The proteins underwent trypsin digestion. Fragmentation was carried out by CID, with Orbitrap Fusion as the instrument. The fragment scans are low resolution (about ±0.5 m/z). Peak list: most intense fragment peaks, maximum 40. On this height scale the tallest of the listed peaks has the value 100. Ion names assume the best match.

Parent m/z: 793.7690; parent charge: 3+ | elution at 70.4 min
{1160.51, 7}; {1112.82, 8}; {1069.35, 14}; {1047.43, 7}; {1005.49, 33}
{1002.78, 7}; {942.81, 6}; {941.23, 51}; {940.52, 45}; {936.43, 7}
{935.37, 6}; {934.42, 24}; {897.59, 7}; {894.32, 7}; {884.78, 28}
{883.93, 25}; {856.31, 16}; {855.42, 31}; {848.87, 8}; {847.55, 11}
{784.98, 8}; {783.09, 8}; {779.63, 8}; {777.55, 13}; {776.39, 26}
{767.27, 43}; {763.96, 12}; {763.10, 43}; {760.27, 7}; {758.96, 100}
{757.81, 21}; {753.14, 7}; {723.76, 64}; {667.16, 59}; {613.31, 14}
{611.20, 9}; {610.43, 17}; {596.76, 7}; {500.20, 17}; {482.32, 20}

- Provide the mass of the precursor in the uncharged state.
  Taking the proton mass 1.00728 off the m/z and then multiplying by 3 gives 2378.285 Da.

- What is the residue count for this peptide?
  19 amino acid residues.

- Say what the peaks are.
  y4 500.20, b9++ 610.43, y5 613.31, b10++ 667.16, b11++ 723.76, b18+++ 758.96, y14++ 763.10, b12++ 767.27, y6 776.39, y6 M+1 777.55, y7 847.55, b5 855.42, b5 M+1 856.31, b14++ or y16-H2O++ 883.93, y8 934.42, y8 M+1 935.37, b15++ 940.52, b16++ 1005.49, y9 1047.43, b17++ 1069.35, y10 1160.51

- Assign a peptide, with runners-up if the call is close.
  (tmt)-HLDFLPPGLLLSAYLEQHS
Match confidence: 0.99

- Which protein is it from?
  R3H domain-containing protein 4 (R3HDM4, Q96D70), residues 250 to 268.

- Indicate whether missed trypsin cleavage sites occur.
  No missed cleavages.

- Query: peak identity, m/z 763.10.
  Peak at m/z 763.10, assigned y14++: the last 14 residues (PPGLLLSAYLEQHS), charge 2+.

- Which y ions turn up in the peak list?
  y4, y5, y6, y7, y8, y9, y10 and y14.